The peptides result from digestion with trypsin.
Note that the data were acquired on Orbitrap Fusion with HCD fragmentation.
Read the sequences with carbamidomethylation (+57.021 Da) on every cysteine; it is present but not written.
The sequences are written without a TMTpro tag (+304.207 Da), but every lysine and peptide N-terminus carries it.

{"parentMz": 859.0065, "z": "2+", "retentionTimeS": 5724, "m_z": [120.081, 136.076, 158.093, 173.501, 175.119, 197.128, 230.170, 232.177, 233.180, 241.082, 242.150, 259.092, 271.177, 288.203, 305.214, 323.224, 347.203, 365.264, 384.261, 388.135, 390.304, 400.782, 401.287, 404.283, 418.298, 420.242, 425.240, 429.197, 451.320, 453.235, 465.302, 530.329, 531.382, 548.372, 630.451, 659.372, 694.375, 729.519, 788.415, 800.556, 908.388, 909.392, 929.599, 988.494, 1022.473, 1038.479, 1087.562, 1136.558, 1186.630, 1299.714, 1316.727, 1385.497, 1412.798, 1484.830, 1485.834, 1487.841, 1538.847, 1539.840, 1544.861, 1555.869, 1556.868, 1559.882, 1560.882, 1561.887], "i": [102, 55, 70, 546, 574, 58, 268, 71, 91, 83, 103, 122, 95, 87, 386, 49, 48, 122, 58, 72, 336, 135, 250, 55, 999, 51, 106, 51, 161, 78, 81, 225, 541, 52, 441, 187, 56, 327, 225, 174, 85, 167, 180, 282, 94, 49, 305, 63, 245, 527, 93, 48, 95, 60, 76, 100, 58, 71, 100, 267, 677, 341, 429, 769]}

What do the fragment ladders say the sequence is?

Given a precursor m/z of 859.0065 and a charge of 2+, the neutral mass equals 1715.998 Da.

y series, read from the C-terminus, beginning at water plus a proton (19.018):
y1 175.119: +156.101 = R
y2 288.203: +113.084 = L/I
y3 401.287: +113.084 = L/I
y4 530.329: +129.042 = E
y5 659.372: +129.043 = E
y6 788.415: +129.043 = E
y8 988.494: +200.079 = a gap, perhaps A + E
y9 1087.562: +99.068 = V
y10 1186.630: +99.068 = V
y11 1299.714: +113.084 = L/I
Delta mass, final y ion to intact peptide (MH+): 417.29 = L/I with the terminal +304.21

Starting from a proton (1.007), the b series reads from the N-terminus:
b1 418.298: +417.291 = L/I with the terminal +304.21
b2 531.382: +113.084 = L/I
b3 630.451: +99.069 = V
b4 729.519: +99.068 = V
b5 800.556: +71.037 = A
b6 929.599: +129.043 = E
b? 1316.727: +387.128 = a gap, not read here
Between the last b ion and the whole peptide (MH+ - H2O): 382.27 = a gap, not read here

Sequence matched: LLVVAEEEELLR (theoretical mass 1715.999 Da). The ladders do not distinguish L from I.

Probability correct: 0.99
What each peak is:
y1-17	158.093
y1	175.119
int EE-18	241.082
int EE	259.092
y2-17	271.177
y2	288.203
tag ion	305.214
y3-17	384.261
int EEE	388.135
a1	390.304
y3	401.287
b1	418.298
int VAEE	429.197
y4	530.329
b2	531.382
b3	630.451
y5	659.372
b4	729.519
y6	788.415
b5	800.556
b6	929.599
y8	988.494
y9	1087.562
y10	1186.630
y11	1299.714
b9	1316.727